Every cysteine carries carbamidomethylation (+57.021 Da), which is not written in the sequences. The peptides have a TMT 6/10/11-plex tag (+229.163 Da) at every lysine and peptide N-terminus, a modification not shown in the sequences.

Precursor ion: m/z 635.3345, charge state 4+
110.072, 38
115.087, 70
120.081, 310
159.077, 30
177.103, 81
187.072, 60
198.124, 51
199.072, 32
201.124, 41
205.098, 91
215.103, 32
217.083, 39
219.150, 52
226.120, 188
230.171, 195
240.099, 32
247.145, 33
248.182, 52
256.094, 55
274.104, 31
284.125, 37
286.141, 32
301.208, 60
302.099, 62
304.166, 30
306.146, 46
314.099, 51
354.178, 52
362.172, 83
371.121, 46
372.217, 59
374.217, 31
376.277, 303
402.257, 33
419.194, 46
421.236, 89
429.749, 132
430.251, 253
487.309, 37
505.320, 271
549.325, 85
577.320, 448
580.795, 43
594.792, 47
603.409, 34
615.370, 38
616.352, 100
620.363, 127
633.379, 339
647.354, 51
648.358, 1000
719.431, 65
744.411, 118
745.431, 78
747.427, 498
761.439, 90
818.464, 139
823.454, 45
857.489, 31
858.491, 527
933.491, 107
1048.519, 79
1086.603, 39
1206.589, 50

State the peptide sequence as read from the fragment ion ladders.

The precursor sits at m/z 635.3345 with charge 4+, so the neutral mass is 2537.309 Da.

Reading from the C-terminal end, the y series starts at water plus a proton (19.018):
y1 376.277: +357.259 = K(+229.16)
y2 505.320: +129.043 = E
y3 633.379: +128.059 = Q
y4 761.439: +128.060 = Q
y5 858.491: +97.052 = P
y7 1086.603: +228.112 = a gap that fits D + L/I, or E + V, or M + P (order open)
The whole peptide (MH+) lies 1451.71 above the last y ion, matching a stretch that the mass alone does not identify

Reading from the N-terminal end, the b series starts at a proton (1.007):
b1 301.208: +300.201 = A with the terminal +229.16
b2 430.251: +129.043 = E
b3 577.320: +147.069 = F
b4 648.358: +71.038 = A
b5 747.427: +99.069 = V
b6 818.464: +71.037 = A
b7 933.491: +115.027 = possibly D
b8 1048.519: +115.028 = D
b10 1206.589: +158.070 = a gap that fits A + S, or G + T (order open)

Joining the ladders at b 1206.589 and y 1086.603: 246.13 = a gap that fits F + V (order open)

From these steps alone: AEFAVA<115.027>D<158.070><246.13><228.112>PQQEK.

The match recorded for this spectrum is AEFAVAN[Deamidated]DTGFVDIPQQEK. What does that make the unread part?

- N[Deamidated]: calculated 115.027, observed 115.027
- TG: calculated 158.069, observed 158.070
- FV: calculated 246.137, observed 246.13
- DI: calculated 228.111, observed 228.112
The peptide's calculated mass is 2537.306 Da.

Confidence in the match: 99%
Identified fragments:
  120.081 imm F
  159.077 int. TG
  177.103 int. GF-CO
  187.072 int. AN[Deamidated]
  198.124 int. PQ-CO
  199.072 int. DT-H2O
  205.098 int. GF
  215.103 int. VD
  217.083 int. DT
  219.150 int. FV-CO
  226.120 int. PQ
  230.171 whole tag
  247.145 int. FV
  256.094 int. DTG-H2O
  274.104 int. DTG
  286.141 int. VAN[Deamidated]
  301.208 b1
  302.099 int. AN[Deamidated]D
  304.166 int. GFV
  306.146 int. TGF
  354.178 int. PQQ
  362.172 int. FVD
  372.217 y4-H2O++
  376.277 y1
  402.257 a2
  419.194 int. GFVD
  421.236 y5-NH3++
  429.749 y5++
  430.251 b2
  487.309 y2-H2O
  505.320 y2
  549.325 a3
  577.320 b3
  615.370 y3-H2O
  616.352 y3-NH3
  620.363 a4
  633.379 y3
  648.358 b4
  719.431 a5
  744.411 y4-NH3
  747.427 b5
  761.439 y4
  818.464 b6
  858.491 y5
  933.491 b7
  1048.519 b8
  1086.603 y7
  1206.589 b10